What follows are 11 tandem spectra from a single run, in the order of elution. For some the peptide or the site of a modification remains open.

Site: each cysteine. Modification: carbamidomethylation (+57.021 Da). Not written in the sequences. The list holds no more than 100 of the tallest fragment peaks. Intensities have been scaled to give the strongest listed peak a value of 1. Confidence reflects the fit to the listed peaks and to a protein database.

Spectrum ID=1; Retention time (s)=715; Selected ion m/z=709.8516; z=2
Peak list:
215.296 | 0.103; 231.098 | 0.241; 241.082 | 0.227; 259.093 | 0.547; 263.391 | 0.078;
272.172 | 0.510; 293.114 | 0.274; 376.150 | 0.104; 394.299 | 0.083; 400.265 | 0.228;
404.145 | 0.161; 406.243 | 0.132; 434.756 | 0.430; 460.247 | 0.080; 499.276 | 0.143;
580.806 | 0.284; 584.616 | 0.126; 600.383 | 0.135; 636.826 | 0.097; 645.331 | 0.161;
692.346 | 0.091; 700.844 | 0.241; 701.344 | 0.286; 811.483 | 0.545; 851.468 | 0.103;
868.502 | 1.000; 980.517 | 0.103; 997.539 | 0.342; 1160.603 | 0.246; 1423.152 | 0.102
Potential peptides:
* EEYEGPNK[Lactyl]KPR, high, 85%
* EEYEGPNKK[Lactyl]PR, very low, 5%
Fragment annotation for the first candidate:
* 868.502 = y7
* 259.093 = b2
* 811.483 = y6
* 272.172 = y2
* 434.756 = y7++
* 997.539 = y8
* 701.344 = prec-NH3++
* 580.806 = y9++
* 293.114 = internal EY
* 1160.603 = y9
* 231.098 = a2
* 700.844 = prec-H2O++
* 400.265 = y3
* 241.082 = b2-H2O
* 404.145 = b3-H2O
* 645.331 = y10++
* 499.276 = y8++
* 600.383 = y4
* 406.243 = y6++
* 851.468 = y7-NH3
* 980.517 = y8-NH3

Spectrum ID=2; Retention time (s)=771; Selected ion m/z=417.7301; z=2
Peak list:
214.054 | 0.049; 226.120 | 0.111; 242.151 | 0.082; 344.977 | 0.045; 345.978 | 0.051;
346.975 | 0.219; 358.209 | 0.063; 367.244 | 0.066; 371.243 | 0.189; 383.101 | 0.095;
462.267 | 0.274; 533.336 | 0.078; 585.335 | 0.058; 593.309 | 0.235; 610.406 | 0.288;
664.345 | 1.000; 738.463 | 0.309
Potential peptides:
* AVAMSK[Lactyl]R, high, 90%
Fragment annotation:
* 664.345 = y5
* 462.267 = y3
* 593.309 = y4
* 242.151 = b3
* 358.209 = y2-NH3

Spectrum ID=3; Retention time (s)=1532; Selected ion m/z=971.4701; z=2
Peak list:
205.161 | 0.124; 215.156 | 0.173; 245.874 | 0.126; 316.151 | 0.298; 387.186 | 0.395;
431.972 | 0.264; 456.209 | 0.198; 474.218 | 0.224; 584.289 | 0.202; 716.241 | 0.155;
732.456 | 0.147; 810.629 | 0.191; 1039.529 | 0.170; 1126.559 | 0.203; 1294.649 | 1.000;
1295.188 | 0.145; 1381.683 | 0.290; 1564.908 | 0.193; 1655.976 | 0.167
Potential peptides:
* K[Lactyl]DASSSPASTASSASSTSLK, low, 40%
* none of these, low, 60%
Fragment annotation:
* 1294.649 = y14
* 387.186 = b3
* 316.151 = b2
* 1381.683 = y15
* 474.218 = b4
* 1126.559 = y12
* 456.209 = b4-H2O
* 1039.529 = y11

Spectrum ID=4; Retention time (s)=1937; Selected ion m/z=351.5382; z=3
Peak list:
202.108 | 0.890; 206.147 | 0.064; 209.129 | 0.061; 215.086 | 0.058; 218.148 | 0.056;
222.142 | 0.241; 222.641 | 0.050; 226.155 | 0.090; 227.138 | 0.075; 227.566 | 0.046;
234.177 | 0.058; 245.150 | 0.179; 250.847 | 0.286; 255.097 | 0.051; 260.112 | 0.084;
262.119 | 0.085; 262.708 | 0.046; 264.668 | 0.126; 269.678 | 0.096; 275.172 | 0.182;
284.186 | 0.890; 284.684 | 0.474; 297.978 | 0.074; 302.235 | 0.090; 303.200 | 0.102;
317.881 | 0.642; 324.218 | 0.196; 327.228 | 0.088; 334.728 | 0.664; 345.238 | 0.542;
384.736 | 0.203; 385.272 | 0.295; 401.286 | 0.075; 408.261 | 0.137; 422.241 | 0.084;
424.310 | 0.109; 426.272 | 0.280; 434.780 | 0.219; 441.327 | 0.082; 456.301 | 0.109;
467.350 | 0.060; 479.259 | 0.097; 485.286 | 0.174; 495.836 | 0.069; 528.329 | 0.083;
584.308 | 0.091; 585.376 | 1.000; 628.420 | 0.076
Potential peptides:
* KPK[Lactyl]FGFGAK picked at isotope +1, very low, 35%
* none of these, moderate, 65%
Fragment annotation:
* 426.272 = b3
* 275.172 = y3
* 408.261 = b3-H2O
* 479.259 = y5
* 226.155 = b2
* 422.241 = y4
* 209.129 = b2-NH3
* 218.148 = y2

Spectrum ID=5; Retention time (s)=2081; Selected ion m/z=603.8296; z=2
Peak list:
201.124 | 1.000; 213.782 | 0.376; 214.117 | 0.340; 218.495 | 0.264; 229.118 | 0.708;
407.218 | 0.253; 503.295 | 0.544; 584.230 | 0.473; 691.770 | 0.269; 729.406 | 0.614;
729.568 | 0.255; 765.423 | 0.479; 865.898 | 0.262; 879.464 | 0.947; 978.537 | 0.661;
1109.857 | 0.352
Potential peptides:
* EVVNYVQK[Lactyl]R, high, 90%
Fragment annotation:
* 201.124 = a2
* 879.464 = y6
* 229.118 = b2
* 978.537 = y7
* 503.295 = y3
* 765.423 = y5
* 214.117 = internal VN

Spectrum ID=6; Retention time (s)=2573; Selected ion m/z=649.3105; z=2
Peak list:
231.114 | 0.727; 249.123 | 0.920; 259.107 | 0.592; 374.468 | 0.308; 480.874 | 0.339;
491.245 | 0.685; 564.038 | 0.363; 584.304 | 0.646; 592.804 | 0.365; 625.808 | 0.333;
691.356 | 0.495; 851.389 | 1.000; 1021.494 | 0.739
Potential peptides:
* EFGLCK[Lactyl]TENK, low, 40%
* none of these, low, 60%
Fragment annotation:
* 851.389 = y6
* 249.123 = a2
* 1021.494 = y8
* 491.245 = y4
* 259.107 = b2-H2O
* 691.356 = y5

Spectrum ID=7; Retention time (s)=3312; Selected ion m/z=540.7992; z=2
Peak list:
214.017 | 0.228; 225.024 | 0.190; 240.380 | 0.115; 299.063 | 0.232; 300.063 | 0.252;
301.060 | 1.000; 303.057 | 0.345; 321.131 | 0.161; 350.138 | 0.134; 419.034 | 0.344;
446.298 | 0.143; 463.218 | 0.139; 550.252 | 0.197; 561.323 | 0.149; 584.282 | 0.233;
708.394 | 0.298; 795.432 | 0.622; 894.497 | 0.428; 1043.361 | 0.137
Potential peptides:
* SVVSFDK[Lactyl]VK, moderate, 80%
* SVVSFDKVK[Lactyl], very low, 10%
Fragment annotation for the first candidate:
* 795.432 = y6
* 894.497 = y7
* 708.394 = y5
* 550.252 = internal SFDK[Lactyl]
* 561.323 = y4
* 446.298 = y3
* 463.218 = internal FDK[Lactyl]
* 350.138 = internal SFD

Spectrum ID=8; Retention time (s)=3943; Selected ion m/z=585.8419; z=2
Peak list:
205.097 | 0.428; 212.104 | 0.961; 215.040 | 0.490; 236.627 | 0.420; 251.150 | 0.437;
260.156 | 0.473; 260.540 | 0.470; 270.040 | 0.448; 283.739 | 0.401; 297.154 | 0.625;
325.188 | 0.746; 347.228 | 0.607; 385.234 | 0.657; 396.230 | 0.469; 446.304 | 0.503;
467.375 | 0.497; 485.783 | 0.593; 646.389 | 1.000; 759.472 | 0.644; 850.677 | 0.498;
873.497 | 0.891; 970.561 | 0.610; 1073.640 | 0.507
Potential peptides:
* SIPNLAEVK[Lactyl]K, moderate, 80%
* SIPNLAEVKK[Lactyl], very low, 10%
Fragment annotation for the first candidate:
* 646.389 = y5
* 873.497 = y7
* 325.188 = internal IPN
* 759.472 = y6
* 970.561 = y8
* 347.228 = y2
* 485.783 = y8++
* 446.304 = y3

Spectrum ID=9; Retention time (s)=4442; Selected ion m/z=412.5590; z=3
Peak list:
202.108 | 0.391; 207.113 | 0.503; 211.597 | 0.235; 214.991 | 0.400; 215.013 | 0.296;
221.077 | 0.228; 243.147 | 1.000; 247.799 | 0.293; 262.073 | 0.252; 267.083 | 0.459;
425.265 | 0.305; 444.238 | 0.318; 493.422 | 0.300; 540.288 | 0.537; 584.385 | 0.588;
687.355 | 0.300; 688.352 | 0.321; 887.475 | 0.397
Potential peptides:
* ISFK[Lactyl]FDHLR picked at isotope +1, high, 90%
Fragment annotation:
* 540.288 = y4
* 887.475 = y6
* 688.352 = y5 isotope
* 444.238 = y6++
* 425.265 = y3
* 687.355 = y5

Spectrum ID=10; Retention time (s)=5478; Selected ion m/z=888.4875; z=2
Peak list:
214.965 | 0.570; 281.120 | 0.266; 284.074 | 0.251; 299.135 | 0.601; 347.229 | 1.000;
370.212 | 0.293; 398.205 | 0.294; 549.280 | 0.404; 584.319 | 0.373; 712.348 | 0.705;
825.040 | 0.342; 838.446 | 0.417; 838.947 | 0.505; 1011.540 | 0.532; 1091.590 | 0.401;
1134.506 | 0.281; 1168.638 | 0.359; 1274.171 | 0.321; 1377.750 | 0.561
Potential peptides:
* VPGGSPLGVSLVYSDK[Lactyl]K picked at isotope +1, very low, 25%
* VPGGSPLGVSLVYSDKK[Lactyl] picked at isotope +1, very low, 10%
* none of these, moderate, 65%
Fragment annotation for the first candidate:
* 347.229 = y2
* 712.348 = y5
* 299.135 = internal PGGS
* 1377.750 = y12
* 1011.540 = y8
* 838.947 = y16++ isotope
* 838.446 = y16++
* 549.280 = y4
* 584.319 = y10++
* 398.205 = b5

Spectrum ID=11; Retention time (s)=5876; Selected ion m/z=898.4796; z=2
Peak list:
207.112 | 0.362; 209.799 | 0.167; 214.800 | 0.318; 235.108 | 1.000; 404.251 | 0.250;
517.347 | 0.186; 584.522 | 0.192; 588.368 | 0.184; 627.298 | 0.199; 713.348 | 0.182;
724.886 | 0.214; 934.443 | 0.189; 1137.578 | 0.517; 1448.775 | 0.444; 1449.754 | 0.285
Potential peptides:
* YAIPTIDAEAYAIGK[Lactyl]K, very low, 35%
* none of these, moderate, 65%
Fragment annotation:
* 235.108 = b2
* 1137.578 = y10
* 1448.775 = y13
* 207.112 = a2
* 404.251 = y3
* 724.886 = y13++
* 627.298 = internal PTIDAE
* 588.368 = y5

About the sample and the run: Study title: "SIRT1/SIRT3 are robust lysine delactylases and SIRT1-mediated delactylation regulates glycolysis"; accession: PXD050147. Biological source: Homo sapiens. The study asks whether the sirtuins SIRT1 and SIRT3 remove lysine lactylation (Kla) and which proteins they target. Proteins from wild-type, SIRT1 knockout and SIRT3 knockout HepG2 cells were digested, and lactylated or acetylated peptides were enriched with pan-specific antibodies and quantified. The digesting enzyme was trypsin. The measurements used Q Exactive HF as the mass spectrometer and HCD for fragmentation.